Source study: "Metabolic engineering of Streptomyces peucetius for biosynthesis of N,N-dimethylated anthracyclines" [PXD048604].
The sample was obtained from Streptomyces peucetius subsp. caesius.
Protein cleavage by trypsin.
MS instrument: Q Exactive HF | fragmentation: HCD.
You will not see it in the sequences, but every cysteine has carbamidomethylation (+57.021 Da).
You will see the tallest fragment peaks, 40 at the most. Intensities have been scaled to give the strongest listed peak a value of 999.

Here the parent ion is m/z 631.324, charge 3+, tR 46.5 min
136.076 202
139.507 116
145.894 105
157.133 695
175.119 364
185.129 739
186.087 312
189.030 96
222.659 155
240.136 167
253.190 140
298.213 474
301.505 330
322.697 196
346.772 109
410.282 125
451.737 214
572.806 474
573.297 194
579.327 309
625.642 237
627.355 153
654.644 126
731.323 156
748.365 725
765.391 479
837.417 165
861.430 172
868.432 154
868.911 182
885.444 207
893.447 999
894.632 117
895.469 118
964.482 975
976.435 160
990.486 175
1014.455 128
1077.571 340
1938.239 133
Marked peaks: 748.365 b6, 572.806 y9 2+, 175.119 y1, 625.642 parent-NH3 3+, 451.737 y7 2+, 885.444 y7-NH3, 322.697 y5 2+, 990.486 b8, 861.430 b7, 731.323 b6-NH3, 222.659 y3 2+, 868.432 y14 2+, 627.355 y5-NH3
Plausible peptides:
1) RLESFDLEEEAERLR (0.99)
Molecular formula: C80H130N24O29 | Calculated mass: 1890.9436 Da | Share of listed intensity explained: 30% | Bonds covered: 7 of 14 | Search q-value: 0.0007